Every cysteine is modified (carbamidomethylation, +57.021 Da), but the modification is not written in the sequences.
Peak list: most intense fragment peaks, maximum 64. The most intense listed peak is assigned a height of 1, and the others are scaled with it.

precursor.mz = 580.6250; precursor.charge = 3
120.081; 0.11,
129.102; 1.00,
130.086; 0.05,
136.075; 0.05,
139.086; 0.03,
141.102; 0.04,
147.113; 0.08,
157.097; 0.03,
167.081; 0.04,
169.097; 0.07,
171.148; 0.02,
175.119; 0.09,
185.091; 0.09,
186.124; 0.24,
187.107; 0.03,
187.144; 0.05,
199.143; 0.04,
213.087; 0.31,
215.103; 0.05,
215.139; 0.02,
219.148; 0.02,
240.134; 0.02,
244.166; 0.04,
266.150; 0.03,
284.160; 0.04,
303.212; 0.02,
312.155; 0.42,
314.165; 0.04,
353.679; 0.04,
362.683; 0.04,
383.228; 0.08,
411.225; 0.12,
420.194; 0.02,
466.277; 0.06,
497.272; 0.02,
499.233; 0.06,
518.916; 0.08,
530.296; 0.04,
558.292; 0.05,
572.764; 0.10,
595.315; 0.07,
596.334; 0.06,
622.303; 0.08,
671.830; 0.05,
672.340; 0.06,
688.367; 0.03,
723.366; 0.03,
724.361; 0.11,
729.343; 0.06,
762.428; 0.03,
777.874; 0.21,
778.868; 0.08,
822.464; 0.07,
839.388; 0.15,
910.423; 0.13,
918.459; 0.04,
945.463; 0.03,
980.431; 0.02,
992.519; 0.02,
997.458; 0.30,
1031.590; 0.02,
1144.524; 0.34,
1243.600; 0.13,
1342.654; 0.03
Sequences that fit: {"GKPDVVFSADEEYKR": "99%"}
Theoretical neutral mass: 1738.8526 Da | Precursor mass error: +0.3 ppm | Matched intensity: 66% | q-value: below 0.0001 | Protein match: acetyl-CoA C-acetyltransferase (100117970, A0A7M7Q6S2) | Position in protein: 227-241 | Neutral mass: 1738.853 Da
Peak labels:
120.081; 0.11 (imm F),
129.102; 1.00 (?),
130.086; 0.05 (?),
136.075; 0.05 (imm Y),
139.086; 0.03 (?),
141.102; 0.04 (?),
147.113; 0.08 (?),
157.097; 0.03 (?),
167.081; 0.04 (?),
169.097; 0.07 (b2-NH3),
171.148; 0.02 (int VV-CO),
175.119; 0.09 (y1),
185.091; 0.09 (int PD-CO),
186.124; 0.24 (b2),
187.107; 0.03 (int DV-CO),
187.144; 0.05 (?),
199.143; 0.04 (int VV),
213.087; 0.31 (int PD),
215.103; 0.05 (int DV),
215.139; 0.02 (?),
219.148; 0.02 (?),
240.134; 0.02 (b5-H2O^2),
244.166; 0.04 (?),
266.150; 0.03 (b3-NH3),
284.160; 0.04 (?),
303.212; 0.02 (y2),
312.155; 0.42 (int PDV),
314.165; 0.04 (?),
353.679; 0.04 (y5-H2O^2),
362.683; 0.04 (y5^2),
383.228; 0.08 (?),
411.225; 0.12 (int PDVV),
420.194; 0.02 (y6^2),
466.277; 0.06 (y3),
497.272; 0.02 (b5),
499.233; 0.06 (y8^2),
518.916; 0.08 (y13^3),
530.296; 0.04 (?),
558.292; 0.05 (int PDVVF),
572.764; 0.10 (y9^2),
595.315; 0.07 (y4),
596.334; 0.06 (b6),
622.303; 0.08 (y10^2),
671.830; 0.05 (y11^2),
672.340; 0.06 (?),
688.367; 0.03 (?),
723.366; 0.03 (?),
724.361; 0.11 (y5),
729.343; 0.06 (y12^2),
762.428; 0.03 (?),
777.874; 0.21 (y13^2),
778.868; 0.08 (?),
822.464; 0.07 (?),
839.388; 0.15 (y6),
910.423; 0.13 (y7),
918.459; 0.04 (?),
945.463; 0.03 (?),
980.431; 0.02 (y8-NH3),
992.519; 0.02 (?),
997.458; 0.30 (y8),
1031.590; 0.02 (?),
1144.524; 0.34 (y9),
1243.600; 0.13 (y10),
1342.654; 0.03 (y11)

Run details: Sample origin: Nasonia vitripennis. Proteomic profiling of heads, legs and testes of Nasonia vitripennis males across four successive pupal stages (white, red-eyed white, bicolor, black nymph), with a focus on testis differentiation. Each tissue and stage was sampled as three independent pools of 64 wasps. Enzyme: trypsin. Recorded on Q Exactive HF.